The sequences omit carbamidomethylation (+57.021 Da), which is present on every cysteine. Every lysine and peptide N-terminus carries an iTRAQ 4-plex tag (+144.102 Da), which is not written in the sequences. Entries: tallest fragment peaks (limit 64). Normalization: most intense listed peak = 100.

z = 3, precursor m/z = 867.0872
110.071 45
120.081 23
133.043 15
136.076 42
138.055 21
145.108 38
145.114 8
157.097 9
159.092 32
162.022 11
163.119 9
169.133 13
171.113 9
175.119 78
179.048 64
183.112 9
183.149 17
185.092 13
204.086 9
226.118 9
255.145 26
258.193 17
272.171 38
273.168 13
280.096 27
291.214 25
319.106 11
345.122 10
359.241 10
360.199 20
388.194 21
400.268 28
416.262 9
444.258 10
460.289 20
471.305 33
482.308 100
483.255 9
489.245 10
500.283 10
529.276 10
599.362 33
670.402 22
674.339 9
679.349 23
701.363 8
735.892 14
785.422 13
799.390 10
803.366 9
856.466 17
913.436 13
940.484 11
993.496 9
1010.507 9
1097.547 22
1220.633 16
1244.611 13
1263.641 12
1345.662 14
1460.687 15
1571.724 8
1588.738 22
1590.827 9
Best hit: LTTPTYGDLNHLVSATM(+15.99)SGVTTC
P(correct): 90%
Chemical formula: C107[13C]3H179N28[15N]O39S2; Precursor mass error: -1.1 ppm; Bond coverage: 10 of 22; Observed mass: 2598.240 Da; Residues the ladder does not order: P4-D8, L9-N10, S14-T21
Labelled peaks:
110.071 45 immonium H
120.081 23 ?
133.043 15 immonium C(cam)
136.076 42 immonium Y
138.055 21 ?
145.108 38 cleaved tag
145.114 8 ?
157.097 9 ?
159.092 32 ?
162.022 11 ?
163.119 9 ?
169.133 13 ?
171.113 9 ?
175.119 78 ?
179.048 64 y1
183.112 9 ?
183.149 17 ?
185.092 13 ?
204.086 9 ?
226.118 9 ?
255.145 26 ?
258.193 17 b1
272.171 38 ?
273.168 13 ?
280.096 27 y2
291.214 25 ?
319.106 11 ?
345.122 10 ?
359.241 10 b2
360.199 20 ?
388.194 21 ?
400.268 28 ?
416.262 9 ?
444.258 10 ?
460.289 20 b3
471.305 33 ?
482.308 100 ?
483.255 9 ?
489.245 10 ?
500.283 10 ?
529.276 10 ?
599.362 33 ?
670.402 22 ?
674.339 9 ?
679.349 23 b11^2+
701.363 8 ?
735.892 14 b12^2+
785.422 13 b13^2+
799.390 10 ?
803.366 9 ?
856.466 17 ?
913.436 13 ?
940.484 11 ?
993.496 9 b8
1010.507 9 ?
1097.547 22 ?
1220.633 16 b10
1244.611 13 ?
1263.641 12 ?
1345.662 14 ?
1460.687 15 ?
1571.724 8 ?
1588.738 22 y15-H2O
1590.827 9 ?

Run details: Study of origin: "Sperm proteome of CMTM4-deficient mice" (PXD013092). organism=Mus musculus. Recorded for this sample: material: sperm; itraq mix: Cmtm4 knockout and wild type. Proteins were digested with trypsin. The data come from Q Exactive.